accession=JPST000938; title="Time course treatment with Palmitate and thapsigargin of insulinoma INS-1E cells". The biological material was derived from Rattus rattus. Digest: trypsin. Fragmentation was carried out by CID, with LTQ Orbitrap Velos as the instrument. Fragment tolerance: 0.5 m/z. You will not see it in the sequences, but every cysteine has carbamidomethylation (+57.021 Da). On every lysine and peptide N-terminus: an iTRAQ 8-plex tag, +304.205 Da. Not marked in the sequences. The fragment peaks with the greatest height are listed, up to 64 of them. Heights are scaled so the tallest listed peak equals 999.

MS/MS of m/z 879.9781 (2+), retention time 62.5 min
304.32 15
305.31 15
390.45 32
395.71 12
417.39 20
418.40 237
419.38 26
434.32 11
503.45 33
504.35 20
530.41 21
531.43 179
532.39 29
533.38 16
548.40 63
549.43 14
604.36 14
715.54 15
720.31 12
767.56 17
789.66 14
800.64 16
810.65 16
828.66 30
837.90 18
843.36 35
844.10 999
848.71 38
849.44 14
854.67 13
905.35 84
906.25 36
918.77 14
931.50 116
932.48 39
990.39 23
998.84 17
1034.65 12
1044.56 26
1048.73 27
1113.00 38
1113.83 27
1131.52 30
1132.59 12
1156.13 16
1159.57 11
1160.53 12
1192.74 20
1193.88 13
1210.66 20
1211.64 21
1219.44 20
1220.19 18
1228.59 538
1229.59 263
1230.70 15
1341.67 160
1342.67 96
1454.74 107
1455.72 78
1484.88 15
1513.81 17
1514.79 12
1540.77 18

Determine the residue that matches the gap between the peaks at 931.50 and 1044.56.
The residue matching the gap of 113.06 is leucine or isoleucine (L/I), residue mass 113.08.

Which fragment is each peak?
y6 720.31; y9 931.50; y10 1044.56; y11 1131.52; y12 1228.59; y13 1341.67; b1 418.40; b2 531.43; b5 828.66; b12 1513.81; y12-H2O 1210.66; y12-NH3 1211.64; a1 390.45; a2 503.45; b1 isotope 419.38; b2 isotope 532.39; y9 isotope 932.48; y11 isotope 1132.59; y12 isotope 1229.59; y13 isotope 1342.67; b12 isotope 1514.79

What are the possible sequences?
LLPSIGPGSEEEAR
Confidence: 0.99

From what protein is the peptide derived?
Methyl-CpG binding domain protein 1 (Cfap53, F1M6S6, Rattus norvegicus), residues 401 to 414; the same sequence is also encoded elsewhere (other genes: 1).

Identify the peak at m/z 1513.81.
Ion: b12. m/z: 1513.81. Corresponds to the first 12 residues (LLPSIGPGSEEE), charge 1+.

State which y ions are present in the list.
y6, y9, y10, y11, y12 and y13.

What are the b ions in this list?
b1, b2, b5 and b12.